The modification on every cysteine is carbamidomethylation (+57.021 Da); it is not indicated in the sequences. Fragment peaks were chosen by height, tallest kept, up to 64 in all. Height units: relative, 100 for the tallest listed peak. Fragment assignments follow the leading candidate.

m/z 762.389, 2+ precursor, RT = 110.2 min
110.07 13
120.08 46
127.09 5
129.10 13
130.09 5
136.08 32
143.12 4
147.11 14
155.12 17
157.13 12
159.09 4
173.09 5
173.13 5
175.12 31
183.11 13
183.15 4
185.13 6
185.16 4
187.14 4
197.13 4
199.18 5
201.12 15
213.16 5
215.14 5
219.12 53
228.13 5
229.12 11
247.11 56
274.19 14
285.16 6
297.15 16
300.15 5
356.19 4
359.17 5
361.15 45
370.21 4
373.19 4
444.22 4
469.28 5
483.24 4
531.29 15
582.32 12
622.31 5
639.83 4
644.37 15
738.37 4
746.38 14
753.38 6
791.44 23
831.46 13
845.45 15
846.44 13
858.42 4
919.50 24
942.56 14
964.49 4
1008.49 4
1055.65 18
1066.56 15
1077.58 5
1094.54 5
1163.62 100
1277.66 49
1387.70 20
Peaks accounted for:
175.12  y1
274.19  y2
531.29  y4
644.37  y5
791.44  y6
919.50  y7
1066.56  y8
1163.62  y9
582.32  y9^2+
1277.66  y10
247.11  b2
361.15  b3
183.11  b2-64
297.15  b3-64
219.12  a2
753.38  p-18^2+
201.12  internal EV-28
229.12  internal EV
359.17  internal NPF
373.19  internal PFQ
120.08  immonium F
Shortlist: {"M(ox)VNPFQFLQEVR": "99%"}
Mods: oxidation on M1; Theoretical neutral mass: 1522.7602 Da; Matched intensity: 62%; Bonds covered: 9 of 11; Protein: Protein translocase subunit SecE (secE, A0A3G8MAY3); Location: 1-12; Precursor neutral mass: 1522.763 Da

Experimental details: Source species: Methylocystis hydrogenophila. Recorded for this sample: strain: SC2; material: cells. The protein sample was treated with trypsin for digestion. The mass spectrometer used for acquisition was Q Exactive.